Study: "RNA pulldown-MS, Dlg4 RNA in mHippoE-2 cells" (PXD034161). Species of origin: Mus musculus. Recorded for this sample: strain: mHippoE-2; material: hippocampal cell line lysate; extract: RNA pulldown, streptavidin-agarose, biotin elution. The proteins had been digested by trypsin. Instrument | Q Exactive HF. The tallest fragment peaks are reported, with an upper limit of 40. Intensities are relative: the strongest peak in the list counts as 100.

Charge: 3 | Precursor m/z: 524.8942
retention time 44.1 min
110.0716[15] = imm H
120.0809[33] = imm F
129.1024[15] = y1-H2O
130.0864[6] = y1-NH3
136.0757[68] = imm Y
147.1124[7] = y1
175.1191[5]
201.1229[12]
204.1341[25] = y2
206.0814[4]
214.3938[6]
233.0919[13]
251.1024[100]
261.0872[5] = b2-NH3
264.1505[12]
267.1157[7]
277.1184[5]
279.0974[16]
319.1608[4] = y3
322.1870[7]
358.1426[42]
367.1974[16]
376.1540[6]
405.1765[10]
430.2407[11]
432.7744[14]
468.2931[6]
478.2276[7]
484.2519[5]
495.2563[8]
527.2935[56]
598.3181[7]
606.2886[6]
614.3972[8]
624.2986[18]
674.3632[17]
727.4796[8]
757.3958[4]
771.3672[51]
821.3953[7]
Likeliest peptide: YNM[Oxidation]FNHHFFDGK (prob. 90%)
Precursor error: -0.5 ppm
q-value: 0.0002
Source protein: rRNA N(6)-adenosine-methyltransferase ZCCHC4 (Zcchc4, Q8BKW4)
Location: 240-251
Neutral mass: 1571.661 Da
Probable second peptide in the scan: DYFEQYGK (2+, m/z 525.23): 279.0974 is b2, 367.1974 is y3, 495.2563 is y4, 624.2986 is y5, 771.3672 is y6